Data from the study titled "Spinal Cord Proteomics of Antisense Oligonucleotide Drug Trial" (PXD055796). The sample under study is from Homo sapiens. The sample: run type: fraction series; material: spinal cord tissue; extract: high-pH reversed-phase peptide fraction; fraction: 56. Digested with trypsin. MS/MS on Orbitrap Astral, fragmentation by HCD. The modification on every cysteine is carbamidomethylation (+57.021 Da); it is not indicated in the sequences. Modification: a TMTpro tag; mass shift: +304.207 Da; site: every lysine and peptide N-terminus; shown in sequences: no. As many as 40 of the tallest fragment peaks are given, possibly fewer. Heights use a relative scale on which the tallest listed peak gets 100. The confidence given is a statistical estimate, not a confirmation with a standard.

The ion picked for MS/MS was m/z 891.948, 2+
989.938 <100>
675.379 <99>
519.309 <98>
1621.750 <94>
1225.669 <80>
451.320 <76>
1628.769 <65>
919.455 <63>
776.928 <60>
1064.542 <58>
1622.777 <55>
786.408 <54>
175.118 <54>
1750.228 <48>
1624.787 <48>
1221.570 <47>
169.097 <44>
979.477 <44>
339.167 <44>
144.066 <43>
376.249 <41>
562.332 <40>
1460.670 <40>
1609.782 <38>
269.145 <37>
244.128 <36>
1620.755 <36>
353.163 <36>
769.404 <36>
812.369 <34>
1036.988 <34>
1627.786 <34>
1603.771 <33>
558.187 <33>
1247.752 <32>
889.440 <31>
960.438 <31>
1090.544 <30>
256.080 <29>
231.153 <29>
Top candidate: AWSSQDEVSTNVR
Reliability: 99%
Modified residues: only the fixed ones; Molecular formula: C69[13C]7H120N20[15N]2O27; Calculated mass: 1781.8869 Da; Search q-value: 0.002; From protein: Pleckstrin homology domain-containing family G member 3 (PLEKHG3, A1L390); Neutral mass: 1781.881 Da
Fragment ions: 175.118 y1 | 376.249 b1 | 562.332 b2 | 675.379 y6 | 786.408 y7-H2O | 919.455 y8 | 979.477 b6 | 1221.570 y11